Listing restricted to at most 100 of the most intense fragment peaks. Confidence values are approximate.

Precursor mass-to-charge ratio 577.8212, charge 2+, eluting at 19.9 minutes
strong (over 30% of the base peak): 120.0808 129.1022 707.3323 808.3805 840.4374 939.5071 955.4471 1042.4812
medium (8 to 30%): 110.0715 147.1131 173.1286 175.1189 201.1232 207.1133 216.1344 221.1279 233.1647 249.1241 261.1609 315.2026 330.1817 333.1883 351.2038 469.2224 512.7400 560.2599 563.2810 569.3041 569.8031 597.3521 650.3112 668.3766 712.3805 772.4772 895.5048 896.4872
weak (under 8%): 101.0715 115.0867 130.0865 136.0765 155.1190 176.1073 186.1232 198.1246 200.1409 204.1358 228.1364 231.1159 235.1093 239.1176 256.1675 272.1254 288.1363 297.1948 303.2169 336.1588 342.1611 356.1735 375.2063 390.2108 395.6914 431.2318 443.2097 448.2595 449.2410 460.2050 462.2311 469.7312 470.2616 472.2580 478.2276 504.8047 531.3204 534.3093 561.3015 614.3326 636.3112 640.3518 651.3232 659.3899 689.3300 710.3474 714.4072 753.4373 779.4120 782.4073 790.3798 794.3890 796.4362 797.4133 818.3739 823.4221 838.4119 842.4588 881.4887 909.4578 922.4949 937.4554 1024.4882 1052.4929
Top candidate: SKVQDFFKR
Probability correct: 99%
Precursor mass error: +3.0 ppm | Intensity explained: 23% | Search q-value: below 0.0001 | Order not fixed by the main ion series: none
What each peak is: imm(Q) = 101.0715, imm(F) = 120.0808, y1 = 175.1189, b2-H2O = 198.1246, b2 = 216.1344, b3-H2O = 297.1948, y2 = 303.2169, b3 = 315.2026, y7++ = 470.2616, y8++ = 534.3093, parent-NH3++ = 569.3041, y4 = 597.3521, y5 = 712.3805, y6-NH3 = 823.4221, y6 = 840.4374, y7 = 939.5071
Looks chimeric with: LSFTGSTETGR, 2+, precursor 578.29. Ions: b2 = 201.1232, y3 = 333.1883, b4 = 449.2410, y4 = 462.2311, y5 = 563.2810, y6 = 650.3112, y7 = 707.3323, y8 = 808.3805, y9 = 955.4471, y10 = 1042.4812

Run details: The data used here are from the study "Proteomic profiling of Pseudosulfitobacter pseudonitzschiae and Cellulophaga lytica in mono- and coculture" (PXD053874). The study covers Cellulophaga lytica and Pseudosulfitobacter pseudonitzschiae. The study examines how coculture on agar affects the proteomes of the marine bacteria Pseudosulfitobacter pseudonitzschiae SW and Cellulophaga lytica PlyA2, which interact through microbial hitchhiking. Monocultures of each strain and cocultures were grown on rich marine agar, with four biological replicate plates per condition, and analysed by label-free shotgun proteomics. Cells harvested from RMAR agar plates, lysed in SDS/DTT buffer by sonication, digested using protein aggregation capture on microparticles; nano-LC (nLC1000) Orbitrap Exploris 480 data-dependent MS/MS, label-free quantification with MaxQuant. The sample: material: cells from agar colonies; medium: RMAR agar (1.2% agar). For digestion, trypsin was used. The instrument in this experiment was Orbitrap Exploris 480; ions were fragmented by HCD.